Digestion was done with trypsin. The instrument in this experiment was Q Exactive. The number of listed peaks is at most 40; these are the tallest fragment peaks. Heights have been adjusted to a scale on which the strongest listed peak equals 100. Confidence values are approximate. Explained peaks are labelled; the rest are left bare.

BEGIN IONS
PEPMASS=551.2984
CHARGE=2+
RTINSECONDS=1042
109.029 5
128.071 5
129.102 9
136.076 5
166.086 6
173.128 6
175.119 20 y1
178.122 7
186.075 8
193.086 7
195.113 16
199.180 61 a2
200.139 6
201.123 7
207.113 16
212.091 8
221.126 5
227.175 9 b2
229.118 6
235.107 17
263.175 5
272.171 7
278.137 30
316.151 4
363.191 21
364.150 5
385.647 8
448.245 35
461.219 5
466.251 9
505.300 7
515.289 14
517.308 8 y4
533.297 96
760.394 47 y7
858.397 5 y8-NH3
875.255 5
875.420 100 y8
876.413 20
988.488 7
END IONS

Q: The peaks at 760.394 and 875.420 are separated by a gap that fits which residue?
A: The match is aspartate (D): gap 115.026, residue mass 115.027.

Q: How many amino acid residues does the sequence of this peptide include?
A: It has 10 residues.

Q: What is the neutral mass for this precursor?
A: Neutral mass = 2 × (m/z − 1.00728) = 1100.582 Da.

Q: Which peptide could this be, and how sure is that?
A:
* LLDGGEQTLR	very high, 99%

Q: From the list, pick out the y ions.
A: y1, y4, y7 and y8.

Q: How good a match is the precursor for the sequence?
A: theoretical_mz=551.2986; error=-0.3 ppm.